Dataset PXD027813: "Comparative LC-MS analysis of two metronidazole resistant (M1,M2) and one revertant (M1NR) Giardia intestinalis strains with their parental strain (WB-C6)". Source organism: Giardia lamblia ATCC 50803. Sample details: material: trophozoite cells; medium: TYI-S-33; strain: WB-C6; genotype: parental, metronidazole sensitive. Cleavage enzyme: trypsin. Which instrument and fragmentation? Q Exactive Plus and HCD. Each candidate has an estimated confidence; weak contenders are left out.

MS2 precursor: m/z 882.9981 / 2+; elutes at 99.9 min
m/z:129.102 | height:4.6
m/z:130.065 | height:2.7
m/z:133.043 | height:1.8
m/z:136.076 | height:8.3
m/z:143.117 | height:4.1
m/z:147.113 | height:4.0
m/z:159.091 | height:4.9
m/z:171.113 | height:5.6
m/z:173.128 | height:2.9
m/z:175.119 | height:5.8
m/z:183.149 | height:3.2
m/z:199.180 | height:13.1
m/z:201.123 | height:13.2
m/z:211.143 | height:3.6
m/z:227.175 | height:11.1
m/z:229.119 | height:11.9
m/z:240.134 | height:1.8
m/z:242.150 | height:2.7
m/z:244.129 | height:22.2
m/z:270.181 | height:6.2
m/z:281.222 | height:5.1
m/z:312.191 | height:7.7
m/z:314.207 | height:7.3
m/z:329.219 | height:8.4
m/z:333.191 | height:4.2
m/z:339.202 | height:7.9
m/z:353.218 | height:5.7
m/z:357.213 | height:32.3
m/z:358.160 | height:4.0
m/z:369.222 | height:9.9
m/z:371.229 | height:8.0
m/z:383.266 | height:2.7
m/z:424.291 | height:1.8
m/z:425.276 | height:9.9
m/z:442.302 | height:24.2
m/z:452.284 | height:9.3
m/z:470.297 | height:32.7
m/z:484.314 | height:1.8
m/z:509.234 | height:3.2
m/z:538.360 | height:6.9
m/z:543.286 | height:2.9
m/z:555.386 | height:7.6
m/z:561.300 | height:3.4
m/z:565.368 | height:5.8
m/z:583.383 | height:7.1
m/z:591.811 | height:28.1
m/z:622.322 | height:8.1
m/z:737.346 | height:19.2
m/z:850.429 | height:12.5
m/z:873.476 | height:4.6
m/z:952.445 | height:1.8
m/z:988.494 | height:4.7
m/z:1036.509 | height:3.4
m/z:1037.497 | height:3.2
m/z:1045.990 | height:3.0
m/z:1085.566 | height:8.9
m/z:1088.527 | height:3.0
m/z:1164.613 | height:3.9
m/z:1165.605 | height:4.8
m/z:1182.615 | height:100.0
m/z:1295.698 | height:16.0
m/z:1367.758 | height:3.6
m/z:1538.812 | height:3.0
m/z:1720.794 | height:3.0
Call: LLSGVLPPDQAIDIWK
ID confidence: 0.99
Formula: C83H133N19O23
Calculated mass: 1763.9822 Da
Intensity explained: 73%
Bond coverage: 10 of 15
Taxon: Giardia intestinalis
Precursor neutral mass: 1763.982 Da
Termini: one end was not made by the enzyme
Order not shown by the fragments: P8-D9, Q10-I12, D13-I14
Ion assignments:
- 129.102: y(1)-18
- 147.113: y(1)
- 159.091: W immonium
- 173.128: LS-28 internal
- 183.149: LP-28 internal
- 199.180: a(2)
- 201.123: LS internal
- 211.143: LP internal
- 227.175: b(2)
- 229.119: ID internal
- 244.129: SGV internal
- 270.181: GVL internal
- 314.207: b(3)
- 333.191: y(2)
- 353.218: b(4)-18
- 357.213: LSGV internal
- 371.229: b(4)
- 442.302: a(5)
- 452.284: b(5)-18
- 470.297: b(5)
- 509.234: PPDQA internal
- 543.286: y(9)^2
- 555.386: a(6)
- 561.300: y(4)
- 565.368: b(6)-18
- 583.383: b(6)
- 591.811: y(10)^2
- 622.322: PPDQAI internal
- 873.476: y(7)
- 1085.566: y(9)
- 1164.613: y(10)-18
- 1182.615: y(10)
- 1295.698: y(11)
- 1538.812: y(14)